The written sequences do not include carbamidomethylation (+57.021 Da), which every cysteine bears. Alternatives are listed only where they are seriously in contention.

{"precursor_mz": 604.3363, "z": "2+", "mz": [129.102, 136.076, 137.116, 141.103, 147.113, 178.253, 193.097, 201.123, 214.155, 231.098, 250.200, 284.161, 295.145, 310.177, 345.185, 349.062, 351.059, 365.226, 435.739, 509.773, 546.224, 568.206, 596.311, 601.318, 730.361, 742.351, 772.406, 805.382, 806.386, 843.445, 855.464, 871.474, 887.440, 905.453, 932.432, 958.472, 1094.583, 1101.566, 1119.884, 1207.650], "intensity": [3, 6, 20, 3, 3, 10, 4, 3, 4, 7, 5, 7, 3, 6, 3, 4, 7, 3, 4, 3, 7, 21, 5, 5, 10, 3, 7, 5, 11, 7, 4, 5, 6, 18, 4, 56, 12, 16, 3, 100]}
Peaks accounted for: 250.200 is b2, 365.226 is b3, 601.318 is y5, 730.361 is y6, 843.445 is y7, 958.472 is y8, 1094.583 is y9
Top hit: LK(+8.01)DLEDSTLR(+10.01)
Confidence: 99%
Elemental formula: C38[13C]12H88N8[15N]6O19 | Theoretical neutral mass: 1206.6575 Da | Mass error: +0.5 ppm | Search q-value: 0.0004 | Source protein: Isoform 4 of Inhibitor of nuclear factor kappa-B kinase-interacting protein (IKBIP, Q70UQ0-4) | Location: 202-211 | Organism: Homo sapiens | Residues whose order the peaks leave open: D6-R10

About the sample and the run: Sample species: Homo sapiens. Experimental condition: strain: Jurkat T cells with heavy-labelled Raji B cells; material: PD-1-OST affinity-purified complexes from cell lysate; extract: Strep-Tactin affinity purification. For digestion, trypsin was used. MS/MS acquired on Orbitrap Fusion Lumos. The software merged each recognised isotope cluster into one peak at charge 1.